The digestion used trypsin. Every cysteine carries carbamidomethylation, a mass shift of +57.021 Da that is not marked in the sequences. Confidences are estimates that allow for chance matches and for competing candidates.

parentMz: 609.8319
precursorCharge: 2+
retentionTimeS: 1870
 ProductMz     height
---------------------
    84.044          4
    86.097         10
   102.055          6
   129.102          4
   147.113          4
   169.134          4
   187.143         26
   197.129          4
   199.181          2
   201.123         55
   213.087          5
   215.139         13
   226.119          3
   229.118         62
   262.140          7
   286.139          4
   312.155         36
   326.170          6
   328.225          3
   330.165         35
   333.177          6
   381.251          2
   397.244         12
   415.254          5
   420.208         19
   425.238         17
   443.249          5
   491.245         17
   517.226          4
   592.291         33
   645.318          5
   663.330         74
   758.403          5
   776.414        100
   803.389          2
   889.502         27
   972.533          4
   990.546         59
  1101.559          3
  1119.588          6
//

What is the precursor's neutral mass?
1217.649 Da, i.e. (m/z − 1.00728) × 2.

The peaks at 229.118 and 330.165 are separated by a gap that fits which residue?
Observed 101.047, residue mass 101.048, matched to threonine (T).

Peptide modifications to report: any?
No reportable modification.

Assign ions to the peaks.
147.113 → y1
262.140 → y2
333.177 → y3
420.208 → y4
491.245 → y5
592.291 → y6
663.330 → y7
776.414 → y8
889.502 → y9
990.546 → y10
1119.588 → y11
229.118 → b2
330.165 → b3
443.249 → b4
129.102 → y1-18
645.318 → y7-18
758.403 → y8-18
972.533 → y10-18
312.155 → b3-18
425.238 → b4-18
201.123 → a2
415.254 → a4
187.143 → internal-TI-28
197.129 → internal-TI-18
215.139 → internal-TI
328.225 → internal-TII
84.044 → imm E-18
86.097 → imm L/I
102.055 → imm E

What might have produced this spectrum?
1) VETIIATASADK, high, 99%

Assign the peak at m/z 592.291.
m/z 592.291 corresponds to y6, i.e. the last 6 residues (TASADK), charge 1+.

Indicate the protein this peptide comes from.
Histone-binding protein RBBP4-like N-terminal domain-containing protein (SMACR_06531, A0A8S8ZW92), residues 300 to 311.

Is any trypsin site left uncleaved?
None were missed.